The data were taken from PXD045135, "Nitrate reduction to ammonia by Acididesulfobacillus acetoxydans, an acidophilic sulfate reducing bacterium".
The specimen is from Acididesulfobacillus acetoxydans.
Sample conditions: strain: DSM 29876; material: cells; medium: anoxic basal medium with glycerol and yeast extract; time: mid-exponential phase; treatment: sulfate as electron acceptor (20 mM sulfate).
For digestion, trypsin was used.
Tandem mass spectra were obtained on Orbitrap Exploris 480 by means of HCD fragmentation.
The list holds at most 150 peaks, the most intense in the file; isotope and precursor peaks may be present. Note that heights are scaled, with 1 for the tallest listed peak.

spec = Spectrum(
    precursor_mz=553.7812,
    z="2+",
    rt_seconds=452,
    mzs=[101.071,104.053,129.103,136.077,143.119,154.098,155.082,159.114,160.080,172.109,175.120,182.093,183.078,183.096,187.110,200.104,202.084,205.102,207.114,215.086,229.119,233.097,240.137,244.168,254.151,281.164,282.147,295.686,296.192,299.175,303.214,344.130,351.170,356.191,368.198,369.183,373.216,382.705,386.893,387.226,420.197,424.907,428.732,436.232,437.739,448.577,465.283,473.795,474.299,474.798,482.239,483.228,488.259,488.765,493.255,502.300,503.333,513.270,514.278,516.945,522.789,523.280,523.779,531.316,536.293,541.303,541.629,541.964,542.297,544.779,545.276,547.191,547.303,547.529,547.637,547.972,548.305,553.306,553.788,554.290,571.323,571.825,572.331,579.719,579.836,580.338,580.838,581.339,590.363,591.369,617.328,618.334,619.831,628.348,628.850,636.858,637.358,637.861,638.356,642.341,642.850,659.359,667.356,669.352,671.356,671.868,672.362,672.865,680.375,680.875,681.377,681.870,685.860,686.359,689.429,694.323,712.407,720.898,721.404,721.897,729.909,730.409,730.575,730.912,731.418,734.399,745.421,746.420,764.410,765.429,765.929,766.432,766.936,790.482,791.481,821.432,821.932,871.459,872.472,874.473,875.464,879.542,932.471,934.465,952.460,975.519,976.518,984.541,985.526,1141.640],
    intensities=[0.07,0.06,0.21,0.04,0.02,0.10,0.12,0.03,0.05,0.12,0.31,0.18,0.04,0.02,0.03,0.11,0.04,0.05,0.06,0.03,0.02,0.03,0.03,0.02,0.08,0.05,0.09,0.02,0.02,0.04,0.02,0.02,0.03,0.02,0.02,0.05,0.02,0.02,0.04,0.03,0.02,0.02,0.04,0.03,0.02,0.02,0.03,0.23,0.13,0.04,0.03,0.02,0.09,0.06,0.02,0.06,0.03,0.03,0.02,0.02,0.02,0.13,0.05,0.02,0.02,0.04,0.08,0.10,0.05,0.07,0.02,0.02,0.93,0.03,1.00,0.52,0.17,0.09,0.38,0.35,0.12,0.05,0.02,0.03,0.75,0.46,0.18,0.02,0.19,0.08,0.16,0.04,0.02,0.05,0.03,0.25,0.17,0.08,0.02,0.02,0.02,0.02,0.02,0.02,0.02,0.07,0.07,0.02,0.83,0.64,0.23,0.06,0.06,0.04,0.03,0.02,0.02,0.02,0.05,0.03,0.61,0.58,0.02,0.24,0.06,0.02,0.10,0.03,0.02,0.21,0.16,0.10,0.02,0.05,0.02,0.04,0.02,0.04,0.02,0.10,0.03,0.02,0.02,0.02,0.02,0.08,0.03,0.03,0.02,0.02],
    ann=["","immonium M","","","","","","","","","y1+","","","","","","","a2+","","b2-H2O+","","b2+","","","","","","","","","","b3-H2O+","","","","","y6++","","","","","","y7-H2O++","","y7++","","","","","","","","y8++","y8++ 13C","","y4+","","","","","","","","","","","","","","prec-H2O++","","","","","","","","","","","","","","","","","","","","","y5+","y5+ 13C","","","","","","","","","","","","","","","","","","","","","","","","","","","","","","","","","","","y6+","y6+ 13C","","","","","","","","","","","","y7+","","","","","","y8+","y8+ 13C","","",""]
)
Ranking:
  MTEKDVVER (probable, 90%)
Modifications: none
Molecular formula: C45H79N13O17S
Monoisotopic mass: 1105.5438 Da
Mass error: +3.7 ppm
Bond coverage: 6 of 8
Species: Acididesulfobacillus acetoxydans
Observed mass: 1105.548 Da
Order not shown by the fragments: V6-E8
Probable second peptide in the scan: QAVSNPDRTVSSIKR (3+, m/z 553.31): b2+ 200.10, b3+ 299.18, y2+ 303.21, y4+ 503.33, y5+ 590.36, y6+ 689.43, y7+ 790.48